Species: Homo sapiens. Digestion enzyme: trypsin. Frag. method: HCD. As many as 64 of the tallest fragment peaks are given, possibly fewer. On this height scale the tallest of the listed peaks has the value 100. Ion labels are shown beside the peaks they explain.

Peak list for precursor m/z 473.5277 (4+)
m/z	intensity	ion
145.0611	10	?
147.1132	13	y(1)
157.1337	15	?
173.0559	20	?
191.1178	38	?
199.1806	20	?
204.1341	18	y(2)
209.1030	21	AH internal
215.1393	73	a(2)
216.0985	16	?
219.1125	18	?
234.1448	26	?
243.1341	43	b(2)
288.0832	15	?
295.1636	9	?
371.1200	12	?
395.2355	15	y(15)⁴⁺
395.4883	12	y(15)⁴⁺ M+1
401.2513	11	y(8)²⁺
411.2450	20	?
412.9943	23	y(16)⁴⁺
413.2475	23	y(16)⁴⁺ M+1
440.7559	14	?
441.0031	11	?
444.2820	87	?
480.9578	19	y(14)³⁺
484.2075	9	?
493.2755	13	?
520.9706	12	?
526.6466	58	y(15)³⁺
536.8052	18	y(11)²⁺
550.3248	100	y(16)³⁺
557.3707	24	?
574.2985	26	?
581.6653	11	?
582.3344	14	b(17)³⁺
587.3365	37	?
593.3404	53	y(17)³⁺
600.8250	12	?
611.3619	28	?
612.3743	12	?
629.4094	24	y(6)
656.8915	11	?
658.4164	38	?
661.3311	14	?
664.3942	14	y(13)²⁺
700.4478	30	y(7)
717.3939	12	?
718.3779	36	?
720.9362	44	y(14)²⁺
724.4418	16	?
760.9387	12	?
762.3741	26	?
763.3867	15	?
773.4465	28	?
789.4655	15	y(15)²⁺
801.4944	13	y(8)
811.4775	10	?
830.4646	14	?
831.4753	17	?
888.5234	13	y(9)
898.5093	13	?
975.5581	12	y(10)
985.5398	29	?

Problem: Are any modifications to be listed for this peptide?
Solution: No modifications to list.

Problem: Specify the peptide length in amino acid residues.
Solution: 18 residues in total.

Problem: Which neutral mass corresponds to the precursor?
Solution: A neutral mass of 1890.082 Da follows from (m/z − 1.00728) × 4.

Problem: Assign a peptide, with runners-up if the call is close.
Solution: LEAHIRVPSSTAGRVIGK
Probability correct: 0.99